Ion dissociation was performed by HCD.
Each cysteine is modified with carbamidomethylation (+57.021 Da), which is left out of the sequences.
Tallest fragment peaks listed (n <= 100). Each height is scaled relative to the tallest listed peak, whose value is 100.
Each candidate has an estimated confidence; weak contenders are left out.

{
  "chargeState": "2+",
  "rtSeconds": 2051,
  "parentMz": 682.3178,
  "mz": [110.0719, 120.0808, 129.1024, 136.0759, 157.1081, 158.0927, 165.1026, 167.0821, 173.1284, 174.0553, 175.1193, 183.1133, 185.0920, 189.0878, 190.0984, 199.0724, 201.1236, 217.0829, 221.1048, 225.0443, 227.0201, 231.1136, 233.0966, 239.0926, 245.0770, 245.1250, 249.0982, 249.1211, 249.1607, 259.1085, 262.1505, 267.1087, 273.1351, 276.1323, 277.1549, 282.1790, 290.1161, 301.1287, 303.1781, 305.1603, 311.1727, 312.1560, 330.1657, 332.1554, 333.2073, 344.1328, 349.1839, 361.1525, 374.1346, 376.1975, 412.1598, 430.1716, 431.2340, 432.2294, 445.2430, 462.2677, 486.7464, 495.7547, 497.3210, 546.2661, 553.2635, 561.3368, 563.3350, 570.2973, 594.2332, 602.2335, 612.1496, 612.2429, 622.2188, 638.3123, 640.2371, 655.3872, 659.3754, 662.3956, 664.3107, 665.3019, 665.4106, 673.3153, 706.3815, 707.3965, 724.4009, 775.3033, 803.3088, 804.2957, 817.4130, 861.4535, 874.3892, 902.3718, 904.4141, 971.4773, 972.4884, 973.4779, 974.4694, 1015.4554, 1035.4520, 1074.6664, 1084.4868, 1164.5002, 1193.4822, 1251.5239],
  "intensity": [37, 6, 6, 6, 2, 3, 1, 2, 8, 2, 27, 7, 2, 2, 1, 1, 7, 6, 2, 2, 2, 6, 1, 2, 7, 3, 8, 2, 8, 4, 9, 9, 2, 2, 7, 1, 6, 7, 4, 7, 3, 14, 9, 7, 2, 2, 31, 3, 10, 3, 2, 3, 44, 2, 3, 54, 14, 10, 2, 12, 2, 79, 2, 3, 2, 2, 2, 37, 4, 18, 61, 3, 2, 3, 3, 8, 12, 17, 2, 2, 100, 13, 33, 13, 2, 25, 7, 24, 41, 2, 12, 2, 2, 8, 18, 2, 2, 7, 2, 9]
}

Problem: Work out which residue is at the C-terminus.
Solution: Arginine (R)

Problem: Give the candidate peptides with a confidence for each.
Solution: (-17.03)-QFDEHYVLSSR
Match probability: 99%
Could also be: none close

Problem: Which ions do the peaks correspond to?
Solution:
imm(H): 110.0719
imm(F): 120.0808
imm(Y): 136.0759
y1-H2O: 157.1081
y1-NH3: 158.0927
internal LS-CO: 173.1284
y1: 175.1193
internal LS-H2O: 183.1133
internal LS: 201.1236
internal DE-CO: 217.0829
a2: 231.1136
internal DE: 245.0770
y2-NH3: 245.1250
internal EH-H2O: 249.0982
b2: 259.1085
y2: 262.1505
internal EH: 267.1087
internal HY-CO: 273.1351
internal HY: 301.1287
y3-NH3: 332.1554
y3: 349.1839
b3: 374.1346
internal EHY-H2O: 412.1598
internal EHY: 430.1716
y7²⁺: 431.2340
y4-NH3: 445.2430
y4: 462.2677
y8-H2O²⁺: 486.7464
y8²⁺: 495.7547
y9²⁺: 553.2635
y5: 561.3368
a5: 612.2429
b5: 640.2371
parent-H2O²⁺: 673.3153
y6: 724.4009
a6: 775.3033
b6: 803.3088
y7: 861.4535
b7: 902.3718
y8-H2O: 972.4884
y8-NH3: 973.4779
b8: 1015.4554

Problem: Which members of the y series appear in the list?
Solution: y1, y2, y3, y4, y5, y6, y7, y8 and y9.

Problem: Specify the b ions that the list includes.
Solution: b2, b3, b5, b6, b7 and b8.

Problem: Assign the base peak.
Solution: Ion: y6. m/z: 724.4009. Corresponds to the last 6 residues (YVLSSR), charge 1+.

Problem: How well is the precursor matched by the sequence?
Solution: Calc. m/z 682.3175, error +0.5 ppm.